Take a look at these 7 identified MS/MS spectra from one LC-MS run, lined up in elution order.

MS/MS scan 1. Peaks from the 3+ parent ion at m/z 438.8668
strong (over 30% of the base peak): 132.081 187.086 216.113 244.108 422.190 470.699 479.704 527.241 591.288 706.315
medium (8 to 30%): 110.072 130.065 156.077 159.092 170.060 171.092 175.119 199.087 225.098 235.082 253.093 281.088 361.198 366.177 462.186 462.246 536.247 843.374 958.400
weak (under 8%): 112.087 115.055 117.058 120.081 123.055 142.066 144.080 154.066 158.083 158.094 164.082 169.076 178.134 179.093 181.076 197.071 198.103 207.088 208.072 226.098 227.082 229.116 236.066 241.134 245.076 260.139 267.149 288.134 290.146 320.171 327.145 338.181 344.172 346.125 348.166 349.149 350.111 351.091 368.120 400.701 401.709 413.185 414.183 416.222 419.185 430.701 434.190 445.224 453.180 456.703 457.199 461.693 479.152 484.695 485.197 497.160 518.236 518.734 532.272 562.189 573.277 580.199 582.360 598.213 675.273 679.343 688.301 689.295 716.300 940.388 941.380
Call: GWLN(+0.98)HDETWR
Confidence: firm, 99%
Modified residues: deamidation on N4
Chemical formula: C59H79N17O18
Peaks accounted for: 110.072 H immonium; 112.087 R-NH3 immonium; 158.094 y(1)-NH3+; 159.092 W immonium; 175.119 y(1)+; 216.113 a(2)+; 225.098 int. N(+0.98)H-CO; 226.098 b(2)-H2O+; 229.116 int. LN(+0.98); 244.108 b(2)+; 245.076 int. DE; 253.093 int. N(+0.98)H; 260.139 int. TW-CO; 288.134 int. TW; 344.172 y(2)-NH3+; 346.125 int. DET; 361.198 y(2)+; 366.177 int. LN(+0.98)H; 368.120 int. N(+0.98)HD; 413.185 y(6)-H2O++; 422.190 y(6)++; 462.246 y(3)+; 470.699 y(7)-H2O++; 479.704 y(7)++; 497.160 int. N(+0.98)HDE; 527.241 y(8)-H2O++; 536.247 y(8)++; 573.277 y(4)-H2O+; 591.288 y(4)+; 688.301 y(5)-H2O+; 689.295 y(5)-NH3+; 706.315 y(5)+; 843.374 y(6)+; 940.388 y(7)-H2O+; 941.380 y(7)-NH3+; 958.400 y(7)+

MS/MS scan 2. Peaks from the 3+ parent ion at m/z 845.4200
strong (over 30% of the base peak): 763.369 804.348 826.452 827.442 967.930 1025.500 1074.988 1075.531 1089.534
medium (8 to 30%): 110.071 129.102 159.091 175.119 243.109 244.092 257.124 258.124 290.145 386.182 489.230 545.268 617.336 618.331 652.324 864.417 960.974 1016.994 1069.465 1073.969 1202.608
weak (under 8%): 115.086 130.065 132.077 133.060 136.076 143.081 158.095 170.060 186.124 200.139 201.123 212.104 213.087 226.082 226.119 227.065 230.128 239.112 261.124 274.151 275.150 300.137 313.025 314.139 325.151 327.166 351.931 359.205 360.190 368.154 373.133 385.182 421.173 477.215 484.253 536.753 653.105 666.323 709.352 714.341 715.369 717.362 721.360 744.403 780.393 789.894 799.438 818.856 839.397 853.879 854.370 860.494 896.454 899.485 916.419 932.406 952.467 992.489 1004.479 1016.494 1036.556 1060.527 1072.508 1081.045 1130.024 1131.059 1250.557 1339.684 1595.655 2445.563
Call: AANQVEETLHTHLPQTPETNFR selected as M+1
Confidence: good, 90%
Modified residues: none
Chemical formula: C109H169N33O37
Peaks accounted for: 110.071 H immonium; 115.086 a(2)+; 143.081 b(2)+; 158.095 y(1)-NH3+; 175.119 y(1)+; 239.112 b(3)-H2O+; 257.124 b(3)+; 325.151 y(5)-NH3++; 327.166 int. PQT; 368.154 b(4)-NH3+; 385.182 b(4)+; 484.253 b(5)+; 536.753 y(9)-NH3++; 545.268 y(9)++; 666.323 y(5)+; 714.341 b(13)-NH3++; 763.369 y(6)+; 780.393 y(13)-H2O++; 839.397 precursor-NH3+++; 864.417 y(7)+; 896.454 y(15)++; 952.467 y(16)-NH3++; 960.974 y(16)++; 992.489 y(8)+; 1016.494 y(17)-H2O++; 1016.994 y(17)-NH3++; 1025.500 y(17)++; 1072.508 y(9)-NH3+; 1075.531 b(10)-H2O+; 1089.534 y(9)+; 1202.608 y(10)+; 1339.684 y(11)+
Looks chimeric with: WAQPDPMAQAGFYHQPASSGDDR (3+), giving 258.124 b(2)+; 290.145 y(2)+; 386.182 b(3)+; 804.348 y(8)+; 932.406 y(9)+; 1069.465 y(10)+

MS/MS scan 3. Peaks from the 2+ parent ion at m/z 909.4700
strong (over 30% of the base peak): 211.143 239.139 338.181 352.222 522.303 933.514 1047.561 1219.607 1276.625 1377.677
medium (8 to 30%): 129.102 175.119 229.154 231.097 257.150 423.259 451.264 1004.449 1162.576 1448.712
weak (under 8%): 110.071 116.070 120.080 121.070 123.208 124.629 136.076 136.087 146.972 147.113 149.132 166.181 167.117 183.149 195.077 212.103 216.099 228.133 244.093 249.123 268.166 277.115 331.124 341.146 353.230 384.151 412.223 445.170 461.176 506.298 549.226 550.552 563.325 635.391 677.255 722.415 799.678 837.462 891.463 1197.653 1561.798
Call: (+42.01)-TLLATGGDNPNSLAIYR
Confidence: firm, 99%
Modified residues: acetylation on the N-terminus
Chemical formula: C79H128N22O27
Peaks accounted for: 116.070 a(1)+; 136.076 Y immonium; 175.119 y(1)+; 212.103 int. NP; 216.099 int. TGG; 229.154 a(2)+; 239.139 b(2)-H2O+; 257.150 b(2)+; 331.124 int. TGGD; 338.181 y(2)+; 352.222 b(3)-H2O+; 384.151 int. GDNP; 423.259 b(4)-H2O+; 451.264 y(3)+; 522.303 y(4)+; 635.391 y(5)+; 722.415 y(6)+; 933.514 y(8)+; 1047.561 y(9)+; 1162.576 y(10)+; 1219.607 y(11)+; 1276.625 y(12)+; 1377.677 y(13)+; 1448.712 y(14)+; 1561.798 y(15)+

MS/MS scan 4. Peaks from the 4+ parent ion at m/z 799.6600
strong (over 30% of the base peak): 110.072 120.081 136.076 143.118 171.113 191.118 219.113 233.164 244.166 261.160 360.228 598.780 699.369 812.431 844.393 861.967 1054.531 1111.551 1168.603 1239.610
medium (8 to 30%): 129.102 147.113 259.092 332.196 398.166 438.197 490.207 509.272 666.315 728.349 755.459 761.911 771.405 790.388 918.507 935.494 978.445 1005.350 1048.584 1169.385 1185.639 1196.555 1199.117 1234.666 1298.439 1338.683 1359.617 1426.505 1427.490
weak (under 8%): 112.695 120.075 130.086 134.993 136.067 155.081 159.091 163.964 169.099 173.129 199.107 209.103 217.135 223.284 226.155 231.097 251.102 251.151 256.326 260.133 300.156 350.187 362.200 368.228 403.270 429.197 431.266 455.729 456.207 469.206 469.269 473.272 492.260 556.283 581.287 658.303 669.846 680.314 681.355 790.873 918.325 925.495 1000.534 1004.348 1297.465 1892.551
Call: AFLMQHAPANDYLVTSHIHLHVPEGATPK selected as M+1
Confidence: good, 90%
Modified residues: none
Chemical formula: C145H220N40O40S
Peaks accounted for: 110.072 H immonium; 120.081 F immonium; 129.102 y(1)-H2O+; 130.086 y(1)-NH3+; 136.076 Y immonium; 147.113 y(1)+; 169.099 int. AP; 171.113 int. TP-CO; 191.118 a(2)+; 199.107 int. TP; 209.103 int. HA; 219.113 b(2)+; 226.155 y(2)-H2O+; 233.164 int. FL-CO; 244.166 y(2)+; 251.151 int. HI; 261.160 int. FL; 332.196 b(3)+; 350.187 y(7)++; 398.166 int. PAND; 456.207 int. PEGAT; 473.272 y(5)+; 598.780 b(11)++; 680.314 b(12)++; 681.355 y(7)-H2O+; 699.369 y(7)+; 728.349 b(6)+; 761.911 y(14)++; 812.431 y(15)++; 861.967 y(16)++; 918.507 y(17)++; 935.494 y(9)+; 1048.584 y(10)+; 1168.603 y(11)-NH3+; 1185.639 y(11)+; 1196.555 b(11)+; 1199.117 b(21)++; 1359.617 b(12)+

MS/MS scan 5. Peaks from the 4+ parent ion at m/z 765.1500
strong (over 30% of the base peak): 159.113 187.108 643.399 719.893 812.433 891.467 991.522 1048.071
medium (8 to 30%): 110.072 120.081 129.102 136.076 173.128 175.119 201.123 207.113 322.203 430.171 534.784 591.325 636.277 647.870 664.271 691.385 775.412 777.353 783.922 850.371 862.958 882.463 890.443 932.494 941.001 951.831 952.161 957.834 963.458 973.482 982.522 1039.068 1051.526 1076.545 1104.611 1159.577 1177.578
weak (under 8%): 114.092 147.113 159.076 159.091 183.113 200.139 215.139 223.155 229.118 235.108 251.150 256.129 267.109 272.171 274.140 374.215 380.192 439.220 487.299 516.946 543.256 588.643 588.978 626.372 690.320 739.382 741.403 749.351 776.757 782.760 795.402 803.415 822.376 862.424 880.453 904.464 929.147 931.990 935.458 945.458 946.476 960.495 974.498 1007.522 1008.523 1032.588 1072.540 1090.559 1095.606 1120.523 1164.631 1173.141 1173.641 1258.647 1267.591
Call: SVSFYEHIITVGTGQGSLLFYDIRAQR
Confidence: firm, 99%
Modified residues: none
Chemical formula: C139H213N37O41
Peaks accounted for: 110.072 H immonium; 120.081 F immonium; 136.076 Y immonium; 159.076 int. GT; 159.113 a(2)+; 173.128 int. TV-CO; 175.119 y(1)+; 183.113 int. TV-H2O; 187.108 b(2)+; 201.123 int. TV; 207.113 int. SF-CO; 215.139 y(5)+++; 223.155 int. HI-CO; 229.118 int. DI; 235.108 int. SF; 251.150 int. HI; 256.129 b(3)-H2O+; 267.109 int. EH; 274.140 b(3)+; 322.203 y(5)++; 374.215 y(3)+; 380.192 int. EHI; 430.171 int. YEH; 534.784 y(8)++; 543.256 int. YEHI; 591.325 y(9)++; 626.372 y(5)-NH3+; 643.399 y(5)+; 647.870 y(10)++; 691.385 y(11)++; 719.893 y(12)++; 741.403 y(6)-NH3+; 775.412 y(13)-NH3++; 783.922 y(13)++; 812.433 y(14)++; 822.376 a(7)+; 850.371 b(7)+; 862.958 y(15)++; 882.463 y(16)-H2O++; 891.467 y(16)++; 904.464 y(7)-NH3+; 931.990 y(17)-H2O++; 932.494 y(17)-NH3++; 935.458 a(8)+; 941.001 y(17)++; 957.834 y(25)+++; 963.458 b(8)+; 982.522 y(18)-H2O++; 991.522 y(18)++; 1039.068 y(19)-H2O++; 1048.071 y(19)++; 1051.526 y(8)-NH3+; 1076.545 b(9)+; 1095.606 y(20)-H2O++; 1104.611 y(20)++; 1159.577 b(10)-H2O+; 1173.141 y(21)++; 1173.641 y(21)++ 13C; 1177.578 b(10)+; 1258.647 b(11)-H2O+

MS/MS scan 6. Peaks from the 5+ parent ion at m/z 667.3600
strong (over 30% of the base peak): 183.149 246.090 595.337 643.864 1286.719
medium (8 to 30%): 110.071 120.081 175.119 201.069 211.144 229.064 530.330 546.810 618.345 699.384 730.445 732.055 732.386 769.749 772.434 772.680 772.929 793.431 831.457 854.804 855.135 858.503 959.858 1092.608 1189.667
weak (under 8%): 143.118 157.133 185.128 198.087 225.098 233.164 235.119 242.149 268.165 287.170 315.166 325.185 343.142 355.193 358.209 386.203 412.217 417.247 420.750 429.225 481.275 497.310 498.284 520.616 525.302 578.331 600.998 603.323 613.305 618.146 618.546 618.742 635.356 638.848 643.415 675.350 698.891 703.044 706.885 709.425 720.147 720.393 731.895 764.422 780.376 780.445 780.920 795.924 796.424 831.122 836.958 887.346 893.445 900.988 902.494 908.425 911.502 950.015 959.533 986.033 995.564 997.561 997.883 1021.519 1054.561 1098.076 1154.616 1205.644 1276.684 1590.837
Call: MNPLGSGLALAISHASHFLQ(+0.98)PPPHQSIIIER
Confidence: good, 85%
Lower-ranked matches: MNPLGSGLALAISHASHFLQPPPHQSIIIER selected as M+1, speculative, 15%
Modified residues: deamidation on Q20
Chemical formula: C150H238N42O42S
Peaks accounted for, assuming the first: 110.071 H immonium; 120.081 F immonium; 157.133 int. LA-CO; 175.119 y(1)+; 183.149 int. PL-CO; 185.128 int. LA; 211.144 int. PL; 225.098 int. SH; 229.064 b(2)-NH3+; 235.119 int. PH; 242.149 int. GLA; 246.090 b(2)+; 268.165 int. PLG; 315.166 int. LGSG; 325.185 int. NPL; 343.142 b(3)+; 412.217 int. PLGSG; 417.247 y(3)+; 420.750 y(7)-H2O++; 429.225 int. PPPH; 498.284 y(8)++; 525.302 int. PLGSGL; 530.330 y(4)+; 546.810 y(9)++; 595.337 y(10)++; 618.345 y(29)^5; 618.546 y(29)^5 13C; 618.742 y(29)^5 13C2; 635.356 y(11)-NH3++; 643.415 y(5)+; 643.864 y(11)++; 699.384 y(12)-H2O++; 730.445 y(6)+; 732.386 y(19)+++; 831.457 y(22)+++; 855.135 y(23)+++; 858.503 y(7)+; 959.858 y(27)+++; 986.033 y(17)++; 995.564 y(8)+; 997.561 y(28)+++; 1054.561 y(18)++; 1092.608 y(9)+; 1098.076 y(19)++; 1154.616 y(20)++; 1189.667 y(10)+; 1286.719 y(11)+

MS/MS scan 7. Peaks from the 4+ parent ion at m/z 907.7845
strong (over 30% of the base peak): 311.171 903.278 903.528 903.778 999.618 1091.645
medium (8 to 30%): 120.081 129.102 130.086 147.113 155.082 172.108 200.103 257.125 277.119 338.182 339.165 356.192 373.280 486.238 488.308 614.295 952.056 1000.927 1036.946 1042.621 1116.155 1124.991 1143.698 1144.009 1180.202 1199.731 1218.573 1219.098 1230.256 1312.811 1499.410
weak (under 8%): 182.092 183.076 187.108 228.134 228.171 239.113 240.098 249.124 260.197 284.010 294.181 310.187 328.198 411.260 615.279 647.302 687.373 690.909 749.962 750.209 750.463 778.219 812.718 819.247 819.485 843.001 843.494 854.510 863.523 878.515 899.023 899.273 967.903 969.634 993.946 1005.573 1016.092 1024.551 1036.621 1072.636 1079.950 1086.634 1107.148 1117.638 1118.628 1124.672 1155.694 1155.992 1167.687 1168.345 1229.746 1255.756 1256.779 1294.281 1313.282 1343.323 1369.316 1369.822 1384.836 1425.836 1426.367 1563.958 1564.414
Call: QAGVFEPTIVKVKSLKFATEAAITILRIDDLIK
Confidence: firm, 99%
Modified residues: none
Chemical formula: C168H283N41O47
Peaks accounted for: 120.081 F immonium; 129.102 y(1)-H2O+; 130.086 y(1)-NH3+; 147.113 y(1)+; 172.108 a(2)+; 182.092 b(2)-H2O+; 183.076 b(2)-NH3+; 200.103 b(2)+; 228.134 int. AGV; 228.171 int. VK; 239.113 b(3)-H2O+; 240.098 b(3)-NH3+; 249.124 int. FE-CO; 257.125 b(3)+; 260.197 y(2)+; 277.119 int. FE; 328.198 a(4)+; 338.182 b(4)-H2O+; 339.165 b(4)-NH3+; 356.192 b(4)+; 373.280 y(3)+; 411.260 int. PTIV; 486.238 b(5)-NH3+; 488.308 y(4)+; 614.295 b(6)-H2O+; 615.279 b(6)-NH3+; 690.909 b(13)-NH3++; 843.001 y(15)++; 854.510 y(7)-H2O+; 863.523 b(16)++; 878.515 y(16)++; 903.278 precursor-H2O++++; 903.528 precursor-NH3++++; 903.778 precursor-NH3++++ 13C; 952.056 y(17)++; 999.618 y(27)+++; 1016.092 y(18)++; 1024.551 b(10)-H2O+; 1042.621 y(28)+++; 1072.636 y(19)++; 1091.645 y(29)+++; 1107.148 y(20)-H2O++; 1116.155 y(20)++; 1124.672 y(30)+++; 1180.202 y(21)++; 1199.731 y(10)+; 1229.746 y(22)++; 1230.256 y(22)++ 13C; 1312.811 y(11)+; 1343.323 y(24)++

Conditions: Organism(s): Homo sapiens. The enzyme used for digestion was trypsin. Dissociation method: HCD.